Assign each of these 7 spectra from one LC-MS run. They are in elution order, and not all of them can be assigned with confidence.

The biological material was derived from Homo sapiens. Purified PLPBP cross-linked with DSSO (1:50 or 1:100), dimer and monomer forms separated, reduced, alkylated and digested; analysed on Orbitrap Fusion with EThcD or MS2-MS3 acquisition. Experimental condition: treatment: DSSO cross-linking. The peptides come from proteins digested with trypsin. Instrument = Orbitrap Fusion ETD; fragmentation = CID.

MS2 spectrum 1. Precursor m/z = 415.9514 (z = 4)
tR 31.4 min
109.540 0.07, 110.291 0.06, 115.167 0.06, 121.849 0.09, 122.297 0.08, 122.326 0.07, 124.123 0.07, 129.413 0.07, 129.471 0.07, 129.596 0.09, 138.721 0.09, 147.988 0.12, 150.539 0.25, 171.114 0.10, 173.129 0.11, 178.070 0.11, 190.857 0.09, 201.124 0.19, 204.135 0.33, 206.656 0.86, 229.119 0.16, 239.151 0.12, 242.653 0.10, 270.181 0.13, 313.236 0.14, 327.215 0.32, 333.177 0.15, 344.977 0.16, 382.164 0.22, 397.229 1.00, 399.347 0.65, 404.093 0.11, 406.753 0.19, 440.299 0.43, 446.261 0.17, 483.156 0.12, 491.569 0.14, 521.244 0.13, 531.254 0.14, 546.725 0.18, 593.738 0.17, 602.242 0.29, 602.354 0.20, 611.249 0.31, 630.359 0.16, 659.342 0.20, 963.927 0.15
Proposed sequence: VRALEESNYELEGK, carrying an aluminium ion in place of three protons (+23.958 Da) at an undetermined site (high, 90%)
Protein's organism: Homo sapiens; Neutral mass: 1659.776 Da
Peak annotations: 204.135 y2; 239.151 b2-NH3; 327.215 b3; 333.177 y3; 440.299 b4; 446.261 y4; 521.244 y13 3+; 546.725 y9 2+; 602.242 y10-H2O 2+; 611.249 y10 2+

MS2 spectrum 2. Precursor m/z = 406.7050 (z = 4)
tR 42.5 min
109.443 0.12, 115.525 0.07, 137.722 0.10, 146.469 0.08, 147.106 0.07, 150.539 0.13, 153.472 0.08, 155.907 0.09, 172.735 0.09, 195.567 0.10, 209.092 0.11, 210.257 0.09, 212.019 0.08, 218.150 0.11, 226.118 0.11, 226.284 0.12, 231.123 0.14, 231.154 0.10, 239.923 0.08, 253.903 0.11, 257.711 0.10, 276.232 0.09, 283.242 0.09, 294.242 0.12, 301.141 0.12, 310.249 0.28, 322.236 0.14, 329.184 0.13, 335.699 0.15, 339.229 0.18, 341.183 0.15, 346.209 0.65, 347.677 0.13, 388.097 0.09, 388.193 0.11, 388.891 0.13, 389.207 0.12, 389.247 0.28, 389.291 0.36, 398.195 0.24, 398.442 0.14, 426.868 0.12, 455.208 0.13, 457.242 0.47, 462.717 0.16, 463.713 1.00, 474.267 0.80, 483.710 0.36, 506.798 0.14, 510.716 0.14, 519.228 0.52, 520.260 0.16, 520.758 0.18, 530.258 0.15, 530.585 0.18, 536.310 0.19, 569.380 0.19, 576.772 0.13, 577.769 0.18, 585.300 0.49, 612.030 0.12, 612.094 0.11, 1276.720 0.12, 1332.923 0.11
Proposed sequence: NKLNDLEDALQQAK with an aluminium ion in place of three protons (+23.958 Da); the site is not settled (high, 90%)
Protein's organism: Homo sapiens; Neutral mass: 1622.791 Da
Peak annotations: 218.150 y2; 226.118 b2-NH3; 329.184 y3-NH3; 341.183 b6-NH3 2+; 346.209 y3; 457.242 y4-NH3; 463.713 y8 2+; 474.267 y4; 483.710 b8 2+; 510.716 b9-NH3 2+; 519.228 b9 2+; 520.260 y9 2+; 520.758 y9 2+ iso1; 577.769 y10 2+; 585.300 b5

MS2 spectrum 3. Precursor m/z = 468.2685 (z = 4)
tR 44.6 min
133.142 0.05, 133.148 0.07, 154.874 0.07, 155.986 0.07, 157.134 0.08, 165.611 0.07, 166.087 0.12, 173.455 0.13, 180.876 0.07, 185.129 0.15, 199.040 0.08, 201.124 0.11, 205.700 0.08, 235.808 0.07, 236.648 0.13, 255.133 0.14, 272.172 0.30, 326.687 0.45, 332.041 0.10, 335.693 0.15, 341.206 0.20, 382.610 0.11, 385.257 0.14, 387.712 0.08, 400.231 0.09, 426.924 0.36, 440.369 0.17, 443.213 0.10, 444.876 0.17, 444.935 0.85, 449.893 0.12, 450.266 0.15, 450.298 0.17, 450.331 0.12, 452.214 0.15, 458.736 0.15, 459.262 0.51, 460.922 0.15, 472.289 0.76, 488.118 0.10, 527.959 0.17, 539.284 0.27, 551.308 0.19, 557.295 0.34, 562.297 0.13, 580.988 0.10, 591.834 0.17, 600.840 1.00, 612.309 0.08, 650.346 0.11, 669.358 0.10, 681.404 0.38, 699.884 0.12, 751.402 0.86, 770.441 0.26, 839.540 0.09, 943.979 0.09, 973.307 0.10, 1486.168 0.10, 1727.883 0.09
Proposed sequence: LSSPATLN(deam)SRVATVSLPR (moderate, 80%)
Neutral mass: 1869.045 Da
Peak annotations: 201.124 b2; 236.648 y4 2+; 272.172 y2; 385.257 y3; 472.289 y4; 539.284 b6-H2O; 557.295 b6; 591.834 y11-H2O 2+; 600.840 y11 2+; 650.346 b13 2+; 699.884 b14 2+

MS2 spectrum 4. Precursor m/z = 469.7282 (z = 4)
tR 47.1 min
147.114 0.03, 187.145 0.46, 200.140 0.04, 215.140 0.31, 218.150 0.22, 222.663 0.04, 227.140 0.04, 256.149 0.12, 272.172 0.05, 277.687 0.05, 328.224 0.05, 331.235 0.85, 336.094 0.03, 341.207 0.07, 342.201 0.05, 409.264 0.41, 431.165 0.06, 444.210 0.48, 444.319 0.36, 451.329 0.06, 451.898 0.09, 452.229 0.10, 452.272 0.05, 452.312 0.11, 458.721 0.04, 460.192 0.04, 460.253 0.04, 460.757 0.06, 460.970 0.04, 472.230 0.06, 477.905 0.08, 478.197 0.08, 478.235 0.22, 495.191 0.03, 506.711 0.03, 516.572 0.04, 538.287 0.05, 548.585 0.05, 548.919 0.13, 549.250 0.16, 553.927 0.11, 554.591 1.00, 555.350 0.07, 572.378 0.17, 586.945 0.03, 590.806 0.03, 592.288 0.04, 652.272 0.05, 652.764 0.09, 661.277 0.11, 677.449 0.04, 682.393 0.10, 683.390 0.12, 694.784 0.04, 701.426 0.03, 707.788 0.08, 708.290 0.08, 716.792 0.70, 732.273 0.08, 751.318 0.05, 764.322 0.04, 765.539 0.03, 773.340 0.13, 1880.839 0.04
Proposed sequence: TLNDMRQEYEQLIAK with an aluminium ion in place of three protons (+23.958 Da) (unlocalised) (high, 90%)
Protein's organism: Homo sapiens; Neutral mass: 1874.884 Da
Peak annotations: 147.114 y1; 187.145 a2; 200.140 y2-H2O; 215.140 b2; 218.150 y2; 222.663 y4 2+; 331.235 y3; 444.210 b4; 444.319 y4; 478.235 y11 3+; 506.711 b8 2+; 516.572 y12 3+; 554.591 y13 3+; 555.350 y5-NH3; 572.378 y5; 592.288 y14 3+; 652.764 b10 2+; 701.426 y6; 707.788 b11-H2O 2+; 708.290 b11-H2O 2+ iso1; 716.792 b11 2+; 773.340 b12 2+

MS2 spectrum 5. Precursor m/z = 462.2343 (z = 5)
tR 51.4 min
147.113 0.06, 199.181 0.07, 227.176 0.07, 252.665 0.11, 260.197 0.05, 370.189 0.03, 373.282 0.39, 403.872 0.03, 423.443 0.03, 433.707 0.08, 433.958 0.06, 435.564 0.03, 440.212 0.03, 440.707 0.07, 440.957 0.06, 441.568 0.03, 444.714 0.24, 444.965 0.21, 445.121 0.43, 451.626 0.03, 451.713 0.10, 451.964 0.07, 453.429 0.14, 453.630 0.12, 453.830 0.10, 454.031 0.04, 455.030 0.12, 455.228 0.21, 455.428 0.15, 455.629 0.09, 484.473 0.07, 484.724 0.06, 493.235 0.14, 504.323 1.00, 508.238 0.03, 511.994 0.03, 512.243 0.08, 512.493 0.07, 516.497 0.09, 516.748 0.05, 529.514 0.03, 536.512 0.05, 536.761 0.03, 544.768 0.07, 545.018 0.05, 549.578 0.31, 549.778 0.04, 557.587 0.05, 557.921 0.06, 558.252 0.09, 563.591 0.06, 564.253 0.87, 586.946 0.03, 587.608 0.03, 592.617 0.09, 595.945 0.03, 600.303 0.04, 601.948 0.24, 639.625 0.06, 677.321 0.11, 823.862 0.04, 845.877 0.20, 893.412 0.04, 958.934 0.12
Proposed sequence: IITHPNFNGNTLDNDIMLIK with an aluminium ion in place of three protons (+23.958 Da) (unlocalised) (low, 40%)
Neutral mass: 2306.135 Da
Peak annotations: 147.113 y1; 199.181 a2; 227.176 b2; 252.665 y4 2+; 260.197 y2; 370.189 y6-NH3 2+; 373.282 y3; 484.724 y8-NH3 2+; 493.235 y8 2+; 504.323 y4; 549.778 y9 2+; 600.303 y10 2+; 677.321 y12-NH3 2+; 845.877 b15 2+; 893.412 b16-H2O 2+; 958.934 b17-H2O 2+

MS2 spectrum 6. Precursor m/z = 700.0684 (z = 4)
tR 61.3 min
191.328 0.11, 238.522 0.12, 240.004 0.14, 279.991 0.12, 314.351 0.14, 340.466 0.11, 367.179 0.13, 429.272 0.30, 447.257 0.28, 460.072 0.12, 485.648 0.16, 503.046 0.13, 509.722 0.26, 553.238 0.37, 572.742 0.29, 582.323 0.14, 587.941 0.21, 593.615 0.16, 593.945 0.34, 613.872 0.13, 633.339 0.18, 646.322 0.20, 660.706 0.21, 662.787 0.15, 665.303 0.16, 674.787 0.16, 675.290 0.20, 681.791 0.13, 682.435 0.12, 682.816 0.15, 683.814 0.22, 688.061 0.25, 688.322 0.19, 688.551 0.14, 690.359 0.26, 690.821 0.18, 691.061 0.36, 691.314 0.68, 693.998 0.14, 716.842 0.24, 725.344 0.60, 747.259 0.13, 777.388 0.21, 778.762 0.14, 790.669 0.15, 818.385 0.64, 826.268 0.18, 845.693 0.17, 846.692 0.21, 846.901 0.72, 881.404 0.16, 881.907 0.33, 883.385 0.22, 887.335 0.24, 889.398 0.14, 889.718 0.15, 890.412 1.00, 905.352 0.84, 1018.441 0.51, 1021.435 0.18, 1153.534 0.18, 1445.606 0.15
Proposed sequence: unidentified
Neutral mass: 2796.244 Da

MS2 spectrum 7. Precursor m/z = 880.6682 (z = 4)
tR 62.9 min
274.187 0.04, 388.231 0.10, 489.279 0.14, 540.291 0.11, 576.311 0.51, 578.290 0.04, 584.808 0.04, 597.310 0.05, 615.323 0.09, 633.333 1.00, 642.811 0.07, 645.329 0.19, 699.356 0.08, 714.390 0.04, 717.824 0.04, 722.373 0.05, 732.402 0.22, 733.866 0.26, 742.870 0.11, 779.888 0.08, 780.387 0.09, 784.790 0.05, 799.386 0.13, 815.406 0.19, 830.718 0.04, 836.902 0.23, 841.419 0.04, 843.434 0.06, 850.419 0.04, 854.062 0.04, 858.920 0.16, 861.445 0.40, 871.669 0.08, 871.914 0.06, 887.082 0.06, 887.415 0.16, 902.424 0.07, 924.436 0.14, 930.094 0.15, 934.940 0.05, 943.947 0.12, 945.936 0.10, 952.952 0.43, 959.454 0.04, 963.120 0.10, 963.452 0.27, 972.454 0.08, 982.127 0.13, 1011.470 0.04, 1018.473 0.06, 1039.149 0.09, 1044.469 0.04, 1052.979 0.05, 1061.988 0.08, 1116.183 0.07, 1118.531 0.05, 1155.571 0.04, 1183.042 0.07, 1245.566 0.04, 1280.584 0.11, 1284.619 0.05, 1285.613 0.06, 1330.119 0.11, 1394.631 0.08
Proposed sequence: GEGM(ox)QVNTLFETSQVPDWSDPPQVQ(deam)VQ(deam)ETVR (low, 45%); or GEGMQVNTLFETSQVPDW(ox)SDPPQVQ(deam)VQ(deam)ETVR (very low, 10%)
The peaks do not settle the modification site.
Neutral mass: 3518.644 Da
Peak annotations (top candidate): 274.187 y2; 584.808 y10-NH3 2+; 615.323 y5-H2O; 633.333 y11-NH3 2+; 699.356 y12 2+; 714.390 y6-H2O; 732.402 y6; 733.866 y13-H2O 2+; 742.870 y13 2+; 843.434 y7-H2O; 861.445 y7